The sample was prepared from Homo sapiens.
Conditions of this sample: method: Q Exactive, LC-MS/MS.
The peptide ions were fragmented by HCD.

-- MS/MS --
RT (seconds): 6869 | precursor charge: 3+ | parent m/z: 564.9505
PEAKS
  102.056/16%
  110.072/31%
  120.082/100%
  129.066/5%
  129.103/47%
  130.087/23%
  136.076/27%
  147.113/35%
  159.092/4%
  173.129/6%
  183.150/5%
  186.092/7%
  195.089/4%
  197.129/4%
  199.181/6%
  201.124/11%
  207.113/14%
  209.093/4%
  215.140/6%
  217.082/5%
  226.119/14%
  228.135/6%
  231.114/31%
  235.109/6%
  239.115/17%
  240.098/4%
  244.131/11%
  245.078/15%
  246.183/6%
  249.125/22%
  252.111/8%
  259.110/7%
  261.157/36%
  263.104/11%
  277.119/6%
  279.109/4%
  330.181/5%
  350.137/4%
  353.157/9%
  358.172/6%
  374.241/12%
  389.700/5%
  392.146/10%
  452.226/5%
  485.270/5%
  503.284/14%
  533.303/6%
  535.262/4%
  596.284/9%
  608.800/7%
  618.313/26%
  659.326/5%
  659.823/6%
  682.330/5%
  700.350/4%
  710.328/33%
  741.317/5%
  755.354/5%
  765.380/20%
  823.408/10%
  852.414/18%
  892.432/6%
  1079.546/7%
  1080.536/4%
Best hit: EFVTHNLSFDEINK
Confidence: 99%
Modified residues: none; Formula: C76H113N19O25; Precursor mass error: +8.4 ppm; Protein: Alcohol dehydrogenase class-3 (ADH5, P11766); Species: Homo sapiens; Stretches of unproven order: E1-F2, N6-L7
Fragment matches: 102.056 (a1), 110.072 (immonium H), 120.082 (immonium F), 129.103 (y1-H2O), 130.087 (y1-NH3), 147.113 (y1), 173.129 (internal-VT-CO), 201.124 (internal-VT), 207.113 (internal-SF-CO), 217.082 (internal-DE-CO), 228.135 (internal-NL), 235.109 (internal-SF), 239.115 (internal-TH), 244.131 (y2-NH3), 245.078 (internal-DE), 249.125 (a2), 252.111 (internal-HN), 259.110 (b2-H2O), 261.157 (y2), 263.104 (internal-FD), 277.119 (b2), 350.137 (internal-SFD), 353.157 (internal-THN), 374.241 (y3), 392.146 (internal-FDE), 452.226 (internal-VTHN), 485.270 (y4-H2O), 503.284 (y4), 596.284 (b5-H2O), 608.800 (y10 2+), 618.313 (y5), 659.326 (y11 2+), 659.823 (y11 2+ iso1), 700.350 (y12-NH3 2+), 710.328 (b6-H2O), 765.380 (y6), 823.408 (b7-H2O), 852.414 (y7), 1079.546 (y9)